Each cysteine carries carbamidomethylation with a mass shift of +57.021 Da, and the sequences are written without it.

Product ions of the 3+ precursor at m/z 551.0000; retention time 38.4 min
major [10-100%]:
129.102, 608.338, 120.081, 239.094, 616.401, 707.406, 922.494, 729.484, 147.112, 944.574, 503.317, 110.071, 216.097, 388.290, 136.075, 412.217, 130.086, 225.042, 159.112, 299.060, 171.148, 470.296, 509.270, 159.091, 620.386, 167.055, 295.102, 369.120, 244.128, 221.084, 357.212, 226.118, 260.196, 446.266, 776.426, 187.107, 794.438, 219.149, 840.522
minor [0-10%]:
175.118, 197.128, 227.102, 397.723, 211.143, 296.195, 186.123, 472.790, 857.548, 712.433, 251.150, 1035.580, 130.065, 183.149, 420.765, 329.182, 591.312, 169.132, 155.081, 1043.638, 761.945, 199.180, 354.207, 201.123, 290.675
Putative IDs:
1. KGPEPVVSQIIDKLK (very high)
Share of listed intensity explained: 66%
Species: Homo sapiens
Residues the ladder does not order: P3-E4
Peaks accounted for: y1-H2O (129.102) | b6 (608.338) | y5 (616.401) | b7 (707.406) | b9 (922.494) | y6 (729.484) | y1 (147.112) | y8 (944.574) | y4 (503.317) | int(SQ) (216.097) | y3 (388.290) | b4 (412.217) | y1-NH3 (130.086) | int(VS-CO) (159.112) | int(IIDK) (470.296) | b5 (509.270) | y11^2 (620.386) | int(DK) (244.128) | int(IDK) (357.212) | y2 (260.196) | b8-H2O (776.426) | int(VS) (187.107) | b8 (794.438) | y7-NH3 (840.522) | int(PV) (197.128) | int(PE) (227.102) | b8^2 (397.723) | int(PVV) (296.195) | b2 (186.123) | y8^2 (472.790) | y7 (857.548) | b10 (1035.580) | y7-NH3^2 (420.765) | int(SQI) (329.182) | b6-NH3 (591.312) | int(PV-CO) (169.132) | int(GP) (155.081) | y9 (1043.638) | y14^2 (761.945) | b7^2 (354.207)

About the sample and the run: This one is from Homo sapiens. Sample details: material: urine; clinical group: healthy; extract: protein fraction (ultrafiltration retentate, digested); fraction: fraction 7-9; method: LC-MS/MS, Q Exactive. Fragmentation mode: HCD.